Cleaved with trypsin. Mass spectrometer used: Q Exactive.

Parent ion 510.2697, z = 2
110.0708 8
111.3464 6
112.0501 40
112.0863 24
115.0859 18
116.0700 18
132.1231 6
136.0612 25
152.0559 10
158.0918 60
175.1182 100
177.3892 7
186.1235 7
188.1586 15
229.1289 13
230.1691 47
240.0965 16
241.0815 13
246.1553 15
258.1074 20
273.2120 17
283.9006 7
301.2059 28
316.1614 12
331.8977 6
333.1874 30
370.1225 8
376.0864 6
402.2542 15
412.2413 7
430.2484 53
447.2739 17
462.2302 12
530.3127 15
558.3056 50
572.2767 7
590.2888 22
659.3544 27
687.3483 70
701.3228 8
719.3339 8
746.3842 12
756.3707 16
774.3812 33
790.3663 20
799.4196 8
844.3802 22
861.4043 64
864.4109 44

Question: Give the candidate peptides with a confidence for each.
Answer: (tmt)-AEQESAR, almost certain

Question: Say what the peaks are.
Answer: y1 = 175.12; b4 = 687.35; y1-NH3 = 158.09; b2 = 430.25; b3 = 558.31; intact tag = 230.17; b5 = 774.38; y3 = 333.19; b1 = 301.21; a4 = 659.35; imm R-NH3 = 112.09; y5 = 590.29; int(EQ) = 258.11; a1 = 273.21; b5-H2O = 756.37; int(EQ-H2O) = 240.10; a2 = 402.25; a3 = 530.31; y2 = 246.16; y2-NH3 = 229.13; y4 = 462.23; a5 = 746.38; y3-NH3 = 316.16; y6 = 719.33; y6-H2O = 701.32; y5-H2O = 572.28; b2-H2O = 412.24